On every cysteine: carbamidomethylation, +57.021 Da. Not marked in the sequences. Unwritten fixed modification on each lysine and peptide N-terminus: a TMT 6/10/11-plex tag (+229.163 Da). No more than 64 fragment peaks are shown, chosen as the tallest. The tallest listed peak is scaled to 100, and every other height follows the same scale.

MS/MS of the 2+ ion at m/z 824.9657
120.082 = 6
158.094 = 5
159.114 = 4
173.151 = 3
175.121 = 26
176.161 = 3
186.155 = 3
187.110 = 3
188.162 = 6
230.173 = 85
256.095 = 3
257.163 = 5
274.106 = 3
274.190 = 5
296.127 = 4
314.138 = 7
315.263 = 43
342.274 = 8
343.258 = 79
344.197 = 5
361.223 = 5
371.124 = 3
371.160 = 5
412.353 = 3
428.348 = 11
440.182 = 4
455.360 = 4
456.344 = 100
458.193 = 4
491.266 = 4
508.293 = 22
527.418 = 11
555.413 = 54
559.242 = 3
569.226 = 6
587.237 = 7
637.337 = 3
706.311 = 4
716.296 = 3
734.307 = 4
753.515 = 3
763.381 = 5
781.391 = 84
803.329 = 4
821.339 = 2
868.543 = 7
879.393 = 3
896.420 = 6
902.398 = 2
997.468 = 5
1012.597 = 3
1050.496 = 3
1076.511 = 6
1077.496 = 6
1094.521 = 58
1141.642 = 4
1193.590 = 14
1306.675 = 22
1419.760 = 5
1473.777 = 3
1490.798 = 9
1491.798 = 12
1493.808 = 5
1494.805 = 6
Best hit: ILVPTDGSEFSVR
Match probability: 99%
PTMs: only the fixed ones; Calculated monoisotopic mass: 1647.9035 Da; Matched intensity: 87%; Cleavages seen: 11 of 12; Taxon: Desulfitobacterium hafniense; Order not fixed by the main ion series: G7-S8
Peak assignments: 175.121 = y1 +R, 274.190 = y2 +V, 361.223 = y3 +S, 508.293 = y4 +F, 637.337 = y5 +E, 781.391 = y7 +GS, 896.420 = y8 +D, 997.468 = y9 +T, 1094.521 = y10 +P, 1193.590 = y11 +V, 1306.675 = y12 +L, 343.258 = b1 +I, 456.344 = b2 +L, 555.413 = b3 +V, 753.515 = b5 +PT, 868.543 = b6 +D, 1012.597 = b8 +GS, 1141.642 = b9 +E, 158.094 = y1-17, 257.163 = y2-17, 344.197 = y3-17, 491.266 = y4-17, 763.381 = y7-18, 879.393 = y8-17, 1076.511 = y10-18, 1077.496 = y10-17, 315.263 = a1, 428.348 = a2, 527.418 = a3, 159.114 = SV-28 internal, 187.110 = SV internal, 256.095 = TDG-18 internal, 274.106 = TDG internal, 296.127 = PTD-18 internal, 314.138 = PTD internal, 371.160 = PTDG internal, 458.193 = PTDGS internal, 587.237 = PTDGSE internal, 120.082 = imm. F, 230.173 = tag ion

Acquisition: The specimen is from Desulfitobacterium hafniense DCB-2. Conditions of this sample: strain: DCB-2; material: cells; extract: OFF-Gel peptide fraction; fraction: 01. Enzyme: trypsin. The fragmentation method was HCD, and the measurements were made on Orbitrap Fusion Lumos.